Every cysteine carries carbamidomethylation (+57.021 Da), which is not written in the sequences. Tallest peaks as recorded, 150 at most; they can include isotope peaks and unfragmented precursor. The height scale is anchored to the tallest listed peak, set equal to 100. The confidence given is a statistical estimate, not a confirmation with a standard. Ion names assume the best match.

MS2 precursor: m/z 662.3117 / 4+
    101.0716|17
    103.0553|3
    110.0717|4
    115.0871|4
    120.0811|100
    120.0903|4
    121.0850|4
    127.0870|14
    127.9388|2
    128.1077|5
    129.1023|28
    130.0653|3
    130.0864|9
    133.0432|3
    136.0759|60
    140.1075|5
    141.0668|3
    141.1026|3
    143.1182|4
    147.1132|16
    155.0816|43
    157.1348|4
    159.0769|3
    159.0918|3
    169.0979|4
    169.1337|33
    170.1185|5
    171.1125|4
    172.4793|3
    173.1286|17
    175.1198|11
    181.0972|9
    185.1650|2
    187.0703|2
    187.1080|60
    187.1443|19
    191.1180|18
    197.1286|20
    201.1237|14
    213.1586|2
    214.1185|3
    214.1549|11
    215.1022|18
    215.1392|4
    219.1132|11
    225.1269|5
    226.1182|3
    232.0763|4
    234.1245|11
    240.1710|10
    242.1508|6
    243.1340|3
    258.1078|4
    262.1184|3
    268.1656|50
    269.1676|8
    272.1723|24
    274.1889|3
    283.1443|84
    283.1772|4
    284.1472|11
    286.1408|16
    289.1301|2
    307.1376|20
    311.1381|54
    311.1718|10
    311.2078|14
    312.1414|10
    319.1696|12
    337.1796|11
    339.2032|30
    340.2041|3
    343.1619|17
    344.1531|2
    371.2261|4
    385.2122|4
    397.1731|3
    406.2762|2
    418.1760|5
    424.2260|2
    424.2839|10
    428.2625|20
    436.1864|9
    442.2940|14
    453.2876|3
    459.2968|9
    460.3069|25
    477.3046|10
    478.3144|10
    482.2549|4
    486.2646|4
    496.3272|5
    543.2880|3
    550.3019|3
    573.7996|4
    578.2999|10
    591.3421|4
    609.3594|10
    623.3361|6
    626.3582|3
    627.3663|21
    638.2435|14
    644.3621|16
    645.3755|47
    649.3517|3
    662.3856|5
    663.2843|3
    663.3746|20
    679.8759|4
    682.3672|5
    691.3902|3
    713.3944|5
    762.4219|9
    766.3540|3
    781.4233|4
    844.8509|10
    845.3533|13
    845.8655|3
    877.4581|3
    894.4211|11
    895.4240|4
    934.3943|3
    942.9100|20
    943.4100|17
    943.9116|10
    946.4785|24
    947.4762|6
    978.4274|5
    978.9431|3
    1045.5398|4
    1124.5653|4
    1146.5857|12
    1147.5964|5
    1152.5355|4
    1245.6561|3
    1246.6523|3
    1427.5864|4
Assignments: 147.1132 [y1 +K], 307.1376 [y2 +C], 436.1864 [y3 +E], 638.2435 [y5 +SD], 766.3540 [y6 +K], 894.4211 [y7 +K], 1152.5355 [y9 +EE], 1427.5864 [y11 +CD], 844.8509 [y13^2 +NF], 942.9100 [y15^2 +PV], 978.4274 [y16^2 +A], 311.1381 [b2 +FY], 424.2260 [b3 +L], 578.2999 [b5 +PG], 691.3902 [b6 +L], 762.4219 [b7 +A], 129.1023 [y1-H2O], 130.0864 [y1-NH3], 418.1760 [y3-H2O], 934.3943 [y15-NH3^2], 283.1443 [a2], 550.3019 [a5], 242.1508 [int(GLA)], 268.1656 [int(LPG)], 311.1718 [int(PVN)], 339.2032 [int(PGLA)], 120.0811 [imm. F], 133.0432 [imm. C(cam)], 136.0759 [imm. Y], 121.0850 [imm. F iso1], 269.1676 [int(LPG) iso1], 284.1472 [a2 iso1], 312.1414 [b2 iso1], 340.2041 [int(PGLA) iso1], 845.3533 [y13^2 iso1], 895.4240 [y7 iso1], 943.4100 [y15^2 iso1], 943.9116 [y15^2 iso2]
Candidate: FYLPGLAPVNFCDEEKKSDECK (secure, 99%)
Chemical formula: C117H176N28O38S2; Precursor mass error: +1.3 ppm; Matched intensity: 43%; From protein: Transmembrane 9 superfamily member 2 (TM9SF2, Q99805); Location: 36-57; Residues the ladder does not order: F1-Y2, P4-G5, P8-V9, N10-F11, C12-D13, S18-D19

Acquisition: The sample was taken from Homo sapiens. The sample: material: colon tissue; method: LC-MS/MS, Q Exactive HF. Fragmented by HCD.